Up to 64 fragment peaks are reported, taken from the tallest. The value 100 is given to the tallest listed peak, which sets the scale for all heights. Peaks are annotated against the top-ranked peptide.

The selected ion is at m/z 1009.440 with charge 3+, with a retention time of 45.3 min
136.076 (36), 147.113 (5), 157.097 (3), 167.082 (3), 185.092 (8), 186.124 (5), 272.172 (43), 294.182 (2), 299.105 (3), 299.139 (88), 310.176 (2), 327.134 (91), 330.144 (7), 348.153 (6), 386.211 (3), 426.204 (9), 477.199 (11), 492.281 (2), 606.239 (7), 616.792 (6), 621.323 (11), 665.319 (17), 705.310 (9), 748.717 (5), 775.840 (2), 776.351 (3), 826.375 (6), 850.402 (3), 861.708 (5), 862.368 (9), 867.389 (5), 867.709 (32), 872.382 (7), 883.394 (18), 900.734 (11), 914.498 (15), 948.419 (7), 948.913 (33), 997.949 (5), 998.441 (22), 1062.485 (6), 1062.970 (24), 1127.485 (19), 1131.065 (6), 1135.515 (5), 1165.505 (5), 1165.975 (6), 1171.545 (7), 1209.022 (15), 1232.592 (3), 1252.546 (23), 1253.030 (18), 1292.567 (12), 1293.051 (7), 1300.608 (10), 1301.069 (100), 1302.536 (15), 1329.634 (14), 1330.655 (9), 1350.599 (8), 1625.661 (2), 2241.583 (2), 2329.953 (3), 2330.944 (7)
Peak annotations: {"272.172": "y(2)", "775.840": "y(13)^2", "826.375": "y(14)^2", "883.394": "y(15)^2", "948.913": "y(16)^2", "998.441": "y(17)^2", "1062.970": "y(18)^2", "1209.022": "y(20)^2", "1252.546": "y(21)^2", "1301.069": "y(22)^2", "867.709": "y(22)^3", "1350.599": "y(23)^2", "900.734": "y(23)^3", "327.134": "b(2)", "426.204": "b(3)", "1127.485": "b(19)^2", "1292.567": "y(22)-NH3^2", "299.139": "a(2)", "157.097": "internal PS-CO", "167.082": "internal PS-H2O", "185.092": "internal PS", "330.144": "internal NTN", "477.199": "internal PSYE", "606.239": "internal PSYEE", "705.310": "internal PSYEEV", "136.076": "immonium Y"}
Candidate: YYVPSYEEVMNTNYSEARGEEQN[Deamidated]PR [45%]; else YYVPSYEEVMNTN[Deamidated]YSEARGEEQNPR [30%]; else YYVPSYEEVMNTNYSEARGEEQ[Deamidated]NPR [25%]
Precursor neutral mass: 3025.298 Da

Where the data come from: This sample is of Homo sapiens origin. Enzymatic digestion was performed using trypsin. MS2 fragmentation method: HCD.